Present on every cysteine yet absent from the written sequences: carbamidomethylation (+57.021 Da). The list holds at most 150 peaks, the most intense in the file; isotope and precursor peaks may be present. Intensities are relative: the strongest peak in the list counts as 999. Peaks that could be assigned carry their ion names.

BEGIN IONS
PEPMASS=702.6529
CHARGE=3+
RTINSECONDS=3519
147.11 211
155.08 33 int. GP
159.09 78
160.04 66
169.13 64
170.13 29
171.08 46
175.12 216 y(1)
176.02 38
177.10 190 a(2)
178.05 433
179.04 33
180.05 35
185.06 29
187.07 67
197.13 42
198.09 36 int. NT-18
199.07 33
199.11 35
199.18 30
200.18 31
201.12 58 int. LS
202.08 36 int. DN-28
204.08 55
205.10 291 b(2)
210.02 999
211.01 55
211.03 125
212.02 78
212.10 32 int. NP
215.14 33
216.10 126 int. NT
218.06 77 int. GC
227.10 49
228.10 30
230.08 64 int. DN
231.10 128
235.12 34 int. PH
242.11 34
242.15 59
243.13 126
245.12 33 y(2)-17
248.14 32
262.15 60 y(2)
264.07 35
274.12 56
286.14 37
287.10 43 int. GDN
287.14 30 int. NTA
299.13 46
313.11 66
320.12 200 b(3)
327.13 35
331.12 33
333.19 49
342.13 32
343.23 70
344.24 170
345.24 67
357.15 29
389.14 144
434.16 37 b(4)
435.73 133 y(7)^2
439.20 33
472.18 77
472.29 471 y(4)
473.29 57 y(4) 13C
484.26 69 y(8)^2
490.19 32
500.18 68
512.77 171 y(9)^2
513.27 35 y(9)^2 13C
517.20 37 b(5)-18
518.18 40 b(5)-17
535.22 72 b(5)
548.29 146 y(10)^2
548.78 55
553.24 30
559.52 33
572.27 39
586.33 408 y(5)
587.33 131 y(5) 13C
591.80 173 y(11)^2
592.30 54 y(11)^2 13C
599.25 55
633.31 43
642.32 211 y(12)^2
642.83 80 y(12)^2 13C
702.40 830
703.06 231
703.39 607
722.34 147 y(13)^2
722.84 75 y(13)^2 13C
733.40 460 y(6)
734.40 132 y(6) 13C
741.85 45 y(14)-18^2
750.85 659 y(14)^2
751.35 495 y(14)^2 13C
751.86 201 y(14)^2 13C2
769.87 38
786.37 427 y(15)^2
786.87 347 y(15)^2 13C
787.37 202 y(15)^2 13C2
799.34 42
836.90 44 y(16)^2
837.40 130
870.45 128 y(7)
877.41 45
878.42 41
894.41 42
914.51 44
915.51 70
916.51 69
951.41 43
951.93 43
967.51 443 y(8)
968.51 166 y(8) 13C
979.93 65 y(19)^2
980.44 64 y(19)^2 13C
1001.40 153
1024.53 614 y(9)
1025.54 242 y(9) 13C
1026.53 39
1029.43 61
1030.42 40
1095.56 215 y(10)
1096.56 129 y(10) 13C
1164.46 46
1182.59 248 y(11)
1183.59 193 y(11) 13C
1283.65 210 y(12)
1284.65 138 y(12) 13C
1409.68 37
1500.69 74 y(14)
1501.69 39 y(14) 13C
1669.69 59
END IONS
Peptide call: FGDNTAGCTSAGPHFNPLSR
Chance of being right: 99%
Mods: only the fixed ones; Mass error: -0.8 ppm; Intensity explained: 59%; Bonds covered: 18 of 19; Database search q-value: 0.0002; Protein: Superoxide dismutase [Cu-Zn] (SOD1, P00441); Species: Homo sapiens; Precursor neutral mass: 2104.937 Da; Peptide ends: one end was not made by the enzyme

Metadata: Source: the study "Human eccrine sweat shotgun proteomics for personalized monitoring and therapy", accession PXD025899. Sampled organism(s): Homo sapiens. Sample details: run type: pooled QC. Digestion was done with trypsin. Fragmentation: HCD; instrument: Q Exactive Plus.